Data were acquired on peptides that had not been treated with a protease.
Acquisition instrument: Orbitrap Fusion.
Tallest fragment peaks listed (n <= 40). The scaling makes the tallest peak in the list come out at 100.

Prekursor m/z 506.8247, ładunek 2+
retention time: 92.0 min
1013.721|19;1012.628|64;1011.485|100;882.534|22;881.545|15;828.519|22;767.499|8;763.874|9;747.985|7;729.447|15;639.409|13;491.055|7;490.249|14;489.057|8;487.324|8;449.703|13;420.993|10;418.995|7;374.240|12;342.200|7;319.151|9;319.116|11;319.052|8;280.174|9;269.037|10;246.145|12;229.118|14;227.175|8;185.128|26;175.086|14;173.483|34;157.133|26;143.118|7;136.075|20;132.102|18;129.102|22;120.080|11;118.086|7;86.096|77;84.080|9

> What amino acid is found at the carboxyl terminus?
Leucine or isoleucine [L/I].

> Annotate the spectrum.
L/I immonium (86.096) | b2 (185.128) | a2 (157.133) | y7 (828.519) | y1 (132.102) | y6 (729.447) | b8 (881.545) | y2-NH3 (229.118) | b6 (639.409) | y3 (374.240) | y2 (246.145) | K-NH3 immonium (84.080) | y4 (487.324) | b7 (767.499) | internal LVE (342.200)

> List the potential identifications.
ALVELLKNL, 95%

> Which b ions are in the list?
b2, b6, b7 and b8.

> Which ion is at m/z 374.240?
m/z 374.240: y3, the last 3 residues (KNL), charge 1+.